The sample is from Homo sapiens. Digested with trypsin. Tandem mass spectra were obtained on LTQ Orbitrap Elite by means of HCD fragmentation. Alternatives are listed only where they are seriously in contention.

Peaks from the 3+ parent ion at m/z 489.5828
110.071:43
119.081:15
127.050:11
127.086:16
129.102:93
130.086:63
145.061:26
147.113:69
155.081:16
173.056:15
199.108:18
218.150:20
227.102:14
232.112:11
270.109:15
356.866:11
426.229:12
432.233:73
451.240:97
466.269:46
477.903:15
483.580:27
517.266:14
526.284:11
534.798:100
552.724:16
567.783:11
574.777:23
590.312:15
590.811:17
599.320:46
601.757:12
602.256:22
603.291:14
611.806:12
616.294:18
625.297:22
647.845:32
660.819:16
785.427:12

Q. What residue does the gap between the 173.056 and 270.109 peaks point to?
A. Here the gap is 97.053, a match for proline (P) with its residue mass of 97.053.

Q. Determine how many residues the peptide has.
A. 14 residues in total.

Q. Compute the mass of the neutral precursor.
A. That works out to 1465.727 Da: (m/z − 1.00728) × 3.

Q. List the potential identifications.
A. DGPEHATRLNGTAK
Confidence in the match: 0.99

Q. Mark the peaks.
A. 147.113 is y1; 218.150 is y2; 466.269 is y9++; 534.798 is y10++; 599.320 is y11++; 647.845 is y12++; 432.233 is y12+++; 451.240 is y13+++; 173.056 is b2; 270.109 is b3; 574.777 is b11++; 625.297 is b12++; 660.819 is b13++; 129.102 is y1-H2O; 130.086 is y1-NH3; 526.284 is y10-NH3++; 590.312 is y11-H2O++; 590.811 is y11-NH3++; 616.294 is b12-H2O++; 145.061 is a2; 483.580 is prec-H2O+++; 127.086 is int. GP-CO; 155.081 is int. GP; 199.108 is int. PE-CO; 227.102 is int. PE; 110.071 is imm(H)